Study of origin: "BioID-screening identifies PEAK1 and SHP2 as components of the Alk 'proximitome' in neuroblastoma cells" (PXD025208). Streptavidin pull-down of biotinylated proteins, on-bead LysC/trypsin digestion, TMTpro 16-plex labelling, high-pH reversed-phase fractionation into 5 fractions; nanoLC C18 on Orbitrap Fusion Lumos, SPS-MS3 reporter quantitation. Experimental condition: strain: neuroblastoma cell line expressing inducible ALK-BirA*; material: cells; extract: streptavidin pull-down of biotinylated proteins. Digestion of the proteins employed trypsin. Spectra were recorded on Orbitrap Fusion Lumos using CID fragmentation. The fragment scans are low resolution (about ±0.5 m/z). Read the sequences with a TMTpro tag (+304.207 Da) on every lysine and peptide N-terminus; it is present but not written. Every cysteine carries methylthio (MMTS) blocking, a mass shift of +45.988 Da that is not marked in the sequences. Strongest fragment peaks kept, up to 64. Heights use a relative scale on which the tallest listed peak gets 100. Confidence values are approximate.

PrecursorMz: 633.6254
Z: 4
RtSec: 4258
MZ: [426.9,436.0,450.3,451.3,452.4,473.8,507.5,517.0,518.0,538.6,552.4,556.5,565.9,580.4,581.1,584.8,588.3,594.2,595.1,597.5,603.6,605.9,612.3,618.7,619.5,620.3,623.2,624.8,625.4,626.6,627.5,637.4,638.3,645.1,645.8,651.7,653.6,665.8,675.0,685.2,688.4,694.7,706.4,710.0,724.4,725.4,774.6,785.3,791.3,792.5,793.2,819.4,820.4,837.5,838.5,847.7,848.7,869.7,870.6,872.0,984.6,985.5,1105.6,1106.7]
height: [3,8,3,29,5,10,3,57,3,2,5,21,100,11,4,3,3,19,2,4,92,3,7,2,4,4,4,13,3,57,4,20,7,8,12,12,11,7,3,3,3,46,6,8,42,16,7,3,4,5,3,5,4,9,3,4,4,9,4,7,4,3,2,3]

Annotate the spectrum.
451.3 = y(1) +K, 580.4 = y(2) +E, 637.4 = y(3) +G, 724.4 = y(4) +S, 837.5 = y(5) +L, 984.6 = y(6) +F, 653.6 = b(6)++, 710.0 = b(7)++ +L, 774.6 = b(8)++ +E, 517.0 = b(8)+++, 565.9 = b(9)+++ +F, 603.6 = b(10)+++ +L, 651.7 = b(12)+++ +SG, 694.7 = b(13)+++ +E, 706.4 = y(4)-H2O, 819.4 = y(5)-H2O, 473.8 = b(7)+++ or b(3)-H2O++, 556.5 = b(4)++ or y(12)+++, 452.4 = y(1) isotope, 638.3 = y(3) isotope, 725.4 = y(4) isotope, 838.5 = y(5) isotope, 985.5 = y(6) isotope

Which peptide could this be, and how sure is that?
KQVFGHLEFLSGEK
Posterior probability: 99%

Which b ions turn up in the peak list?
b6, b7, b8, b9, b10, b12 and b13.